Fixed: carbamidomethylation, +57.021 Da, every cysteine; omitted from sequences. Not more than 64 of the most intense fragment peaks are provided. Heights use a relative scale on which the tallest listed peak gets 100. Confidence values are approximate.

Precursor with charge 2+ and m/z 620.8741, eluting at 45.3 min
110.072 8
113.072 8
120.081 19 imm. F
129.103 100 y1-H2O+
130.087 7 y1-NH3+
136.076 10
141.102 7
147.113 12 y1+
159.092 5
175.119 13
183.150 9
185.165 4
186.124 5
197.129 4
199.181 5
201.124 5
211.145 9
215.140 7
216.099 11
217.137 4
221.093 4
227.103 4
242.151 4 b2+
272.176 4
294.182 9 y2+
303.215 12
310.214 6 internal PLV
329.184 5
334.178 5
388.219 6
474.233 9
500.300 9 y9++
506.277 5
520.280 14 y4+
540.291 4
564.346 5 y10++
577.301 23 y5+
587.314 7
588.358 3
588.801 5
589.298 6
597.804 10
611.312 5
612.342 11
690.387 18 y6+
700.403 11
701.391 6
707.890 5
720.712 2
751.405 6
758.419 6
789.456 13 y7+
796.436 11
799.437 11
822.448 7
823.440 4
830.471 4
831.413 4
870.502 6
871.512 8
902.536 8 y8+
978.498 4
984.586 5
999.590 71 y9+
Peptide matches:
- (ac)-AKPLVLGPEFK, confident, 99%
PTMs: acetylation on the N-terminus; Molecular formula: C60H97N13O15; Calculated mass: 1239.7227 Da; Error: +8.8 ppm; Cleavages seen: 9 of 10; Species: Homo sapiens; Observed mass: 1239.734 Da

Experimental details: The sample was prepared from Homo sapiens. The digesting enzyme was trypsin. Spectra were acquired by HCD fragmentation.